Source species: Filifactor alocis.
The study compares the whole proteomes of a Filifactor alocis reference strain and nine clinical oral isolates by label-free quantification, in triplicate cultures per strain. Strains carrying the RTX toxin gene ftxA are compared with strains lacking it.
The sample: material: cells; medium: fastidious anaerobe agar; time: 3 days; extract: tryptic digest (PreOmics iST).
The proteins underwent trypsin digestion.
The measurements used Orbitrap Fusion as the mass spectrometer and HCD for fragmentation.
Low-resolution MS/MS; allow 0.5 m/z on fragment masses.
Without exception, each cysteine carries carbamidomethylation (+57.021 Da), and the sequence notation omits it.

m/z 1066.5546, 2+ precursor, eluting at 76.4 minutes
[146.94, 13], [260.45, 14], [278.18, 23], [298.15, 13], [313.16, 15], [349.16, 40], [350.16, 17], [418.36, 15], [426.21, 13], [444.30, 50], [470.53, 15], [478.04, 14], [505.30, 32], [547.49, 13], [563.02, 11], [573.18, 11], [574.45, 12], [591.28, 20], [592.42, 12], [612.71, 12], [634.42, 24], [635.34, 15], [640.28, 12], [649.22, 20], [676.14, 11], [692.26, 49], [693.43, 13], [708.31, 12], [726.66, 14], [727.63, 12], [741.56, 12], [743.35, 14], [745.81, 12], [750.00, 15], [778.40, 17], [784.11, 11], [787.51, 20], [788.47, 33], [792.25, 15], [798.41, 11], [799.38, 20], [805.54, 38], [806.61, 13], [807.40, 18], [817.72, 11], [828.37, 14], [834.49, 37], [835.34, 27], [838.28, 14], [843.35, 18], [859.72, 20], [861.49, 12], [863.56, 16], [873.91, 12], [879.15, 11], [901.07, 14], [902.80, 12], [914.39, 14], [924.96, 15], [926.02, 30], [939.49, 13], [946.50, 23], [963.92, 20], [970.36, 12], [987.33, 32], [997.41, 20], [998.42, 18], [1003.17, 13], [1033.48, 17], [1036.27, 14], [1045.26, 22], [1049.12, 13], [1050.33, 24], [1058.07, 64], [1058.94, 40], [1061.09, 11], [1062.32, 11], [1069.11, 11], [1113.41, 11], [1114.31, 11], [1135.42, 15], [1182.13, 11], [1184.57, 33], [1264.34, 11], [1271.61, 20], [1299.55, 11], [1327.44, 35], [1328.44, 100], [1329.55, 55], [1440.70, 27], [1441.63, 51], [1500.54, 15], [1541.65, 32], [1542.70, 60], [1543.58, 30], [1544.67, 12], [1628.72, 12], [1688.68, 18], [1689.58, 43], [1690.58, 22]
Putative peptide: KTTIFTLGSADYTVEGVAMK
Confidence: near certain, 99%
Competing matches: none
Formula: C95H154N22O31S
Intensity explained: 26%
Bonds covered: 10 of 19
Protein match: Copper amine oxidase domain protein (HMPREF0389_01225, D6GSY8)
Protein positions: 581-600
Observed mass: 2131.095 Da
Order taken from the database: K1-I4, G8-D11, T13-V14, G16-V17, M19-K20
Explained peaks: {"y2": 278.18, "y3": 349.16, "y5": 505.30, "y6": 634.42, "y8": 834.49, "y9": 997.41, "y13": 1327.44, "y14": 1440.70, "y15": 1541.65, "b4": 444.30, "b5": 591.28, "b6": 692.26, "b7": 805.54, "b3-H2O": 313.16, "b4-H2O": 426.21, "b7-H2O": 787.51, "b7-NH3": 788.47, "b6+i": 693.43, "b7+i": 806.61}